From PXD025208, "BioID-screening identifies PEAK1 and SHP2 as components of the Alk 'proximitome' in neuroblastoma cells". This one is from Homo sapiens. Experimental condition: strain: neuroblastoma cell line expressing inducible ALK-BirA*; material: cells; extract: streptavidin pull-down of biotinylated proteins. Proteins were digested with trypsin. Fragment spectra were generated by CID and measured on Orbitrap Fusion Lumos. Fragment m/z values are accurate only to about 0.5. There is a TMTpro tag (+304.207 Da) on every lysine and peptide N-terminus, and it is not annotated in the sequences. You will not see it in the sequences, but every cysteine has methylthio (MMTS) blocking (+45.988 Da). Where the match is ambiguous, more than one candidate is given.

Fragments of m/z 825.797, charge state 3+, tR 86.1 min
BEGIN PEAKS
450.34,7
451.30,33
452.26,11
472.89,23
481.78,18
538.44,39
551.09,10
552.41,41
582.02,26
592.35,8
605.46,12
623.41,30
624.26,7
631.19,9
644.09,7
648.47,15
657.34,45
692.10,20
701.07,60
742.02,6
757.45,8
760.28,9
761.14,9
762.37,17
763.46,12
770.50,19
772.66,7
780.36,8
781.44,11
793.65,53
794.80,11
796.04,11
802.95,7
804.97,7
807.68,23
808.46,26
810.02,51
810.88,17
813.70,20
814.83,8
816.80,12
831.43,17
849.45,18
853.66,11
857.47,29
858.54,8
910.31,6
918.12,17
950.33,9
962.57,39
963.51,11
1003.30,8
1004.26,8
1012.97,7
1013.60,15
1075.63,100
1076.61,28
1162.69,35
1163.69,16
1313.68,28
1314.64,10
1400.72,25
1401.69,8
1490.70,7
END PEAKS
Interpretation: STVGLSLISPNNMSFATK
Confidence in the match: secure, 99%
Theoretical neutral mass: 2474.3700 Da
Backbone bonds with an ion: 11 of 17
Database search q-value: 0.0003
Protein's organism: Homo sapiens
Neutral mass: 2474.369 Da
Assigned peaks: 451.30 y1; 452.26 y1 13C; 538.44 b8++; 552.41 y2; 582.02 b9++; 592.35 b3; 605.46 y3-H2O; 623.41 y3; 624.26 y3 13C; 648.47 y9-H2O++; 657.34 y9++; 701.07 y10++; 757.45 y11++; 762.37 b5; 770.50 y4; 804.97 y12-H2O++; 810.02 b13++; 831.43 b6-H2O; 849.45 b6; 853.66 b14++; 857.47 y5; 858.54 y5 13C; 918.12 b15-H2O++; 962.57 b7 or b16++; 1004.26 b17-H2O++; 1012.97 b17++; 1075.63 b8; 1076.61 b8 13C; 1162.69 b9; 1163.69 b9 13C; 1313.68 y9; 1314.64 y9 13C; 1400.72 y10; 1401.69 y10 13C